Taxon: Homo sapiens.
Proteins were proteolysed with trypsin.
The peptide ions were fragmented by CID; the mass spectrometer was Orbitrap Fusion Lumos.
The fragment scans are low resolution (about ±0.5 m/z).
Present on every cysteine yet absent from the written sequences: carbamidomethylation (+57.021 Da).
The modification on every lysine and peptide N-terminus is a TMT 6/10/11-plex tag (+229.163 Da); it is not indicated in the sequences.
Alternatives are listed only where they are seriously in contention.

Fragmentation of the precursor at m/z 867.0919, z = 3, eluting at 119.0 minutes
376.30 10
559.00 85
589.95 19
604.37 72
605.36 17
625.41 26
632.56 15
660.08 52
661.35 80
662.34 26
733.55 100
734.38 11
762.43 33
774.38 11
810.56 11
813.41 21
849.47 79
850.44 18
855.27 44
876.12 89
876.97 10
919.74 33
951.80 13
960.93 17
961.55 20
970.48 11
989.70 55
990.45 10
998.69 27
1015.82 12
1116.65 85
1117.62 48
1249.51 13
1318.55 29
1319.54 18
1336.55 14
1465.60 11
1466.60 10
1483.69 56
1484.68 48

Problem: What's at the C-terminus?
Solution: Lysine, K.

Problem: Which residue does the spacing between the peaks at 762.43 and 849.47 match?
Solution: Here the gap is 87.04, a match for serine (S) with its residue mass of 87.03.

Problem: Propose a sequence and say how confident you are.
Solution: YFAYDCEASFPGISTGPMK, confident, 99%

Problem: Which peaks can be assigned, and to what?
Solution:
733.55,b10-H2O²⁺
876.12,b13²⁺
559.00,y9²⁺
1116.65,y9
661.35,y4
849.47,y6
604.37,y3
1483.69,b10
989.70,b16-H2O²⁺
660.08,b9-H2O²⁺
1117.62,y9 13C
1484.68,b10 13C
919.74,b14²⁺
762.43,y5
1318.55,b9-H2O
998.69,b16²⁺
662.34,y4 13C
625.41,b8²⁺
589.95,b7²⁺
850.44,y6 13C
1319.54,b9-H2O 13C
605.36,y3 13C
960.93,b15-H2O²⁺
632.56,y10²⁺
1336.55,b9
1249.51,b8
810.56,b12-H2O²⁺
1465.60,b10-H2O
774.38,b4
1466.60,b10-H2O 13C
376.30,y1

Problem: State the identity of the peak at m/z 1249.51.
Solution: The annotation at m/z 1249.51 is b8, which stands for the first 8 residues (YFAYDCEA), charge 1+.

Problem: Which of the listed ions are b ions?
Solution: b4, b7, b8, b9, b10, b13, b14 and b16.